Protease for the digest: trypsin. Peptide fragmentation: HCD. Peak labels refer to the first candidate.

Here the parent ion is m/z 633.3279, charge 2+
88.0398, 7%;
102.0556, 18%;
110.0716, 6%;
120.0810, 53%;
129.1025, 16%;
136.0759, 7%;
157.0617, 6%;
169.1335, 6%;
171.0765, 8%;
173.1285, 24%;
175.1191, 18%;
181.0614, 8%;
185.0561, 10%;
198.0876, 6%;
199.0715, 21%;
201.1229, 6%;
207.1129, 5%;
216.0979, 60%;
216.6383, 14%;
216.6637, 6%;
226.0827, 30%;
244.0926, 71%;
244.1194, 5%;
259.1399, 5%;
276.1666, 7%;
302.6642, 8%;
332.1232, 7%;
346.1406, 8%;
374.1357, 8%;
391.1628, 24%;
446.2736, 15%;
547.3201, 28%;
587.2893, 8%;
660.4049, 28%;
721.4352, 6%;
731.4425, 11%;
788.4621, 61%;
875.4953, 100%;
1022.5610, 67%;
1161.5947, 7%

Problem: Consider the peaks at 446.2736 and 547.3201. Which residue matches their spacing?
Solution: Taking the difference yields 101.0465, in agreement with threonine (T), residue mass 101.0477.

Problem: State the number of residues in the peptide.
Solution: Its length is 12 residues.

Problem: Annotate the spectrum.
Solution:
- y1, 175.1191
- y2, 276.1666
- y4, 446.2736
- y5, 547.3201
- y6, 660.4049
- y7, 731.4425
- y8, 788.4621
- y9, 875.4953
- y10, 1022.5610
- b2, 244.0926
- b3, 391.1628
- y2-NH3, 259.1399
- b2-H2O, 226.0827
- b3-NH3, 374.1357
- a2, 216.0979
- imm. E, 102.0556
- imm. F, 120.0810

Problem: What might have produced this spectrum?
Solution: NEFSGALTGLTR (0.99)

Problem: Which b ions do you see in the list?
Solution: b2 and b3.

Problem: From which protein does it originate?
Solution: threonine--tRNA ligase (EmuJ_000375800, A0A068Y0I8), residues 432 to 443.